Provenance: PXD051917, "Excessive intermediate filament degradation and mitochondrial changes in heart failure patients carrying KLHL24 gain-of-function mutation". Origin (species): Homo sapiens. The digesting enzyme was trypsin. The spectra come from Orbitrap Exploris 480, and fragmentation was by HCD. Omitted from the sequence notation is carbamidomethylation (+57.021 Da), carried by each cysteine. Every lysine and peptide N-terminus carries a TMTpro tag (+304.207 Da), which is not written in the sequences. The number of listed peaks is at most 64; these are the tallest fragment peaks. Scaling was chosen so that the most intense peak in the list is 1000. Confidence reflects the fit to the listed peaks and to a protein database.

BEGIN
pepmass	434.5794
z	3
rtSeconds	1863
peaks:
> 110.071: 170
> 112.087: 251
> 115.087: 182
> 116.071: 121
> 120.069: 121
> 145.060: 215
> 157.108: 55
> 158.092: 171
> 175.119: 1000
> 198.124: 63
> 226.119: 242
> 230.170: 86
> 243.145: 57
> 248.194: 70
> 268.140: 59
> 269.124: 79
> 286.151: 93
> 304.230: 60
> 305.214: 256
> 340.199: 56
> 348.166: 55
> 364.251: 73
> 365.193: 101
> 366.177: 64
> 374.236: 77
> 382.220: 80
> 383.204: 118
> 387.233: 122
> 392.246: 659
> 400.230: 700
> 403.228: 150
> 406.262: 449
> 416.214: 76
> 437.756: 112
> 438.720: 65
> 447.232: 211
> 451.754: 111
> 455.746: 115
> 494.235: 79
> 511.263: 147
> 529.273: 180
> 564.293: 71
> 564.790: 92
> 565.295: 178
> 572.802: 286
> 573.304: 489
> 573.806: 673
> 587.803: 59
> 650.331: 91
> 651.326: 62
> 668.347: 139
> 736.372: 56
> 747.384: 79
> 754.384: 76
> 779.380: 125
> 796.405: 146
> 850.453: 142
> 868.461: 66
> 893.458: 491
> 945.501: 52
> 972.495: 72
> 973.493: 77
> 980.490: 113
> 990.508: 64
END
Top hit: SPQREPQR 0.99
Precursor error: -0.7 ppm
Source protein: Serine/threonine-protein kinase PAK 4 (PAK4, O96013)
Species: Homo sapiens
Neutral mass: 1300.716 Da
Matched peaks: y1 175.119, y3 400.230, y4 529.273, y7(2+) 455.746, b1 392.246, b4(2+) 387.233, b5(2+) 451.754, y1-H2O 157.108, y1-NH3 158.092, y2-NH3 286.151, y3-H2O 382.220, y3-NH3 383.204, y4-H2O 511.263, y5-NH3 668.347, y6-NH3 796.405, y7-NH3 893.458, y7-NH3(2+) 447.232, a1 364.251, int PQ-CO 198.124, int PQ 226.119, int PQREPQ 736.372, imm(R-NH3) 112.087, intact tag 305.214